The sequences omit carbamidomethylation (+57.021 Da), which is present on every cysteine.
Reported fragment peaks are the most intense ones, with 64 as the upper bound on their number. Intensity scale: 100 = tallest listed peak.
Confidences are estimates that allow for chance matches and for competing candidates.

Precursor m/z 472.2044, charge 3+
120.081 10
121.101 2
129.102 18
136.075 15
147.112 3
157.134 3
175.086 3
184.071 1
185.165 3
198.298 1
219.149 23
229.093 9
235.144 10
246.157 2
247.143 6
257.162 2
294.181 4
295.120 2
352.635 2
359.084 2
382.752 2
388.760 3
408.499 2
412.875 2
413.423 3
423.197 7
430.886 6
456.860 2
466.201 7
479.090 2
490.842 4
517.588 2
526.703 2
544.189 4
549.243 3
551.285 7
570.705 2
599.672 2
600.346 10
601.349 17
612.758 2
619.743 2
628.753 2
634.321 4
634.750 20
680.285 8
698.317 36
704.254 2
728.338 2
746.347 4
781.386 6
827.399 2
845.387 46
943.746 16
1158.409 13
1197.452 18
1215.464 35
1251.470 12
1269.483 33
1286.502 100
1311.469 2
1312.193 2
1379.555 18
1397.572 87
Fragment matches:
mz,ion
129.102,y1-H2O
136.075,imm Y
147.112,y1
352.635,y6²⁺
466.201,precursor-H2O³⁺
526.703,y10²⁺
551.285,y5
634.750,b12²⁺
704.254,y6
1197.452,y11-H2O
1215.464,y11
1251.470,b12-NH3
1269.483,y12-NH3
1286.502,y12
Candidate: KAYGGAYDVMSSK with a calcium ion in place of two protons (+37.947 Da) (unlocalised)
Confidence: 0.85
From protein: Propionyl-CoA carboxylase beta chain, mitochondrial (PCCB, P05166); Position in protein: 433-445; Observed mass: 1413.591 Da

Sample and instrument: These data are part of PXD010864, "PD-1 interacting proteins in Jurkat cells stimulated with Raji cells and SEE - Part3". The sample material stems from Homo sapiens. enzyme=trypsin. Spectra were acquired on Orbitrap Fusion Lumos. Processing: isotope clusters collapsed and converted to charge 1; other peaks left as measured.